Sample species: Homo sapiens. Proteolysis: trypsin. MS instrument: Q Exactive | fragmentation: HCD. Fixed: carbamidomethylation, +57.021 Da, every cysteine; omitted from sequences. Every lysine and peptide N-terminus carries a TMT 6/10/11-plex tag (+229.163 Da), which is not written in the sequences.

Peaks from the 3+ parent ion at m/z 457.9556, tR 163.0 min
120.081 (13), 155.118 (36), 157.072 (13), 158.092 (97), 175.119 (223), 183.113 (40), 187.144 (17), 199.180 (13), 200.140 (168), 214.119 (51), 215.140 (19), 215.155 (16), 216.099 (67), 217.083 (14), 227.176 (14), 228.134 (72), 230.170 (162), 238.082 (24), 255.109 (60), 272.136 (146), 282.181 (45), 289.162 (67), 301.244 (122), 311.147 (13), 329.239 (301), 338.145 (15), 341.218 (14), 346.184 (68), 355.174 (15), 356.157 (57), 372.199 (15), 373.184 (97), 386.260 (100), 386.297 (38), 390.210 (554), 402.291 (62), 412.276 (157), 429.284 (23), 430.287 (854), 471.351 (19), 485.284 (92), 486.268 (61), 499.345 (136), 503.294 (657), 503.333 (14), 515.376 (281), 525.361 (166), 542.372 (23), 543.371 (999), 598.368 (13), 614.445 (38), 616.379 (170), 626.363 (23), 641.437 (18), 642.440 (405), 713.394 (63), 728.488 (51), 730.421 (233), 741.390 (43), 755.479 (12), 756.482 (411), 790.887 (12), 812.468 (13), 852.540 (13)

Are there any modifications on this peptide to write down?
No, there is none to report.

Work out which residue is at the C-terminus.
Arginine, i.e. R.

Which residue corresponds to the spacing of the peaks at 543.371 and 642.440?
The spacing of 99.069 matches valine (V), whose residue mass is 99.068.

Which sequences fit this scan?
VTIVNILTNR (very strong, 99%)

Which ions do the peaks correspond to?
y1 (175.119), y2 (289.162), y3 (390.210), y4 (503.294), y5 (616.379), y6 (730.421), b1 (329.239), b2 (430.287), b3 (543.371), b4 (642.440), b5 (756.482), y1-NH3 (158.092), y2-NH3 (272.136), y3-H2O (372.199), y3-NH3 (373.184), y4-H2O (485.284), y4-NH3 (486.268), y5-H2O (598.368), y6-NH3 (713.394), y7-NH3 (812.468), b2-H2O (412.276), b3-H2O (525.361), b6-NH3 (852.540), a1 (301.244), a2 (402.291), a3 (515.376), a4 (614.445), a5 (728.488), internal-TI-CO (187.144), internal-IL-CO (199.180), internal-NI-CO (200.140), internal-VN (214.119), internal-TI (215.140), internal-TN (216.099), internal-IL (227.176), internal-NI (228.134), internal-NIL (341.218), cleaved tag (230.170)

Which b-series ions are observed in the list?
b1, b2, b3, b4 and b5.

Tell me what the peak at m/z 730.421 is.
m/z: 730.421 | Ion: y6 | Description: the last 6 residues (NILTNR), charge 1+